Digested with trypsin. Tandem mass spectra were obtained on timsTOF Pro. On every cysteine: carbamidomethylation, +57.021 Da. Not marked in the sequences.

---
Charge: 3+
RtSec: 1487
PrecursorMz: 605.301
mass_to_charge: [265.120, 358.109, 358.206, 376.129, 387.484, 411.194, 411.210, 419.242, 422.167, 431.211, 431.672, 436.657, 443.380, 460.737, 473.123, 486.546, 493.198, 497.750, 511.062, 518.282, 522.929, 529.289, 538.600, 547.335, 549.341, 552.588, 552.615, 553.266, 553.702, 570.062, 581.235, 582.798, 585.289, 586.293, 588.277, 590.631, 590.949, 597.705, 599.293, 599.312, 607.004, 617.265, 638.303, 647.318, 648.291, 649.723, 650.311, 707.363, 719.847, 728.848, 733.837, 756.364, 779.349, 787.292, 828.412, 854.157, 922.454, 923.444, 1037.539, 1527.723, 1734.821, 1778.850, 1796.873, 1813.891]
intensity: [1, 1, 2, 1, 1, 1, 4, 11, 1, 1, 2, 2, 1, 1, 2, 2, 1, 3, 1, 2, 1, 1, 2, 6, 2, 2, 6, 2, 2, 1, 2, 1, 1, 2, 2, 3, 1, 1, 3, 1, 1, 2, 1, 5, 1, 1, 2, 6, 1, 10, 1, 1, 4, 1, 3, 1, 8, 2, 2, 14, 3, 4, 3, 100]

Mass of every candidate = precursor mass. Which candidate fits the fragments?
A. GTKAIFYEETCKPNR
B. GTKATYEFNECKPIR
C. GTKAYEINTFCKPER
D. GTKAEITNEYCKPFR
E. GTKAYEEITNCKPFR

E

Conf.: 0.99
Peak annotations:
- y3+, 419.242
- y4+, 547.335
- y5+, 707.363
- y6++, 411.210
- y7+, 922.454
- y8++, 518.282
- y9++, 582.798
- y10++, 647.318
- y11++, 728.848
- y12+, 1527.723
- y13++, 828.412
- y13+++, 552.615
- y14+++, 586.293
- b4+, 358.206
- b6+, 650.311
- b7+, 779.349
- y10-H2O++, 638.303
- y11-H2O++, 719.847
- p-H2O+++, 599.293
- p+, 1813.891
- internal TNC, 376.129